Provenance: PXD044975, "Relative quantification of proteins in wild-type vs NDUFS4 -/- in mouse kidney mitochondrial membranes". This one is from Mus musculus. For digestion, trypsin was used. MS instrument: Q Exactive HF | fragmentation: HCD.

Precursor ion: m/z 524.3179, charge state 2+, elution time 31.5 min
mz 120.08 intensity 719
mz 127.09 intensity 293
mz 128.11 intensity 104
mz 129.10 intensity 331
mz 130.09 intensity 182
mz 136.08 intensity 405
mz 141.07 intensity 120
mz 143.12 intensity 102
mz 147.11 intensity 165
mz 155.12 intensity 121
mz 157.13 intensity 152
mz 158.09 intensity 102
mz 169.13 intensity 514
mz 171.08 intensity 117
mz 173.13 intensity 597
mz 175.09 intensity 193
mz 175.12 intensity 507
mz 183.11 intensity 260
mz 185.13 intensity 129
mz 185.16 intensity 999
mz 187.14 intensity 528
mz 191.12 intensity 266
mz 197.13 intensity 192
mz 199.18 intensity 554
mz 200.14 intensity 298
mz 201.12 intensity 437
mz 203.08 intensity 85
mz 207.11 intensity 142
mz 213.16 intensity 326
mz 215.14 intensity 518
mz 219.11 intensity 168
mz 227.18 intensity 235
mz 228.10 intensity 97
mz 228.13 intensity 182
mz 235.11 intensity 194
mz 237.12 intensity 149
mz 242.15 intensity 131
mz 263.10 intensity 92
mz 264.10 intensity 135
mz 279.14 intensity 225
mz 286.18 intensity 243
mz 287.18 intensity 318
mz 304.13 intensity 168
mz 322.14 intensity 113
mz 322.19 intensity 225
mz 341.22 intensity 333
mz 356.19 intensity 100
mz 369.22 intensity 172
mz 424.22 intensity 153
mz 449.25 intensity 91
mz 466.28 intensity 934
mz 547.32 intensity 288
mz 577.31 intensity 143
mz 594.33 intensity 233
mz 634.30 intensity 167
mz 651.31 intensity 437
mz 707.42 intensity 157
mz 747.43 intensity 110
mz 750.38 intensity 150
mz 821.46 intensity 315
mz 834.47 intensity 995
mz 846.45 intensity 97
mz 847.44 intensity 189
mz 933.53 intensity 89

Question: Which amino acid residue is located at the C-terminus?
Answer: R = arginine.

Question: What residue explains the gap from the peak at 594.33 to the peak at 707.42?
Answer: The spacing of 113.09 matches leucine or isoleucine (L/I), whose residue mass is 113.08.

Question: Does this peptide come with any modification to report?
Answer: No modifications to list.

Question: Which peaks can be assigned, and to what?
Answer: 175.12 is y(1) +R | 369.22 is y(3) +PP | 466.28 is y(4) +P | 594.33 is y(5) +Q | 707.42 is y(6) +I | 821.46 is y(7) +N | 227.18 is b(2) +LL | 341.22 is b(3) +N | 158.09 is y(1)-NH3 | 449.25 is y(4)-NH3 | 577.31 is y(5)-NH3 | 199.18 is a(2) | 356.19 is int NIQ

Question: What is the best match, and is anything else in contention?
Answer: LLNIQPPPR (confidence 99%)

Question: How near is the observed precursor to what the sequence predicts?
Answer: Compared with the calculated m/z (524.3191), the error amounts to -2.3 ppm.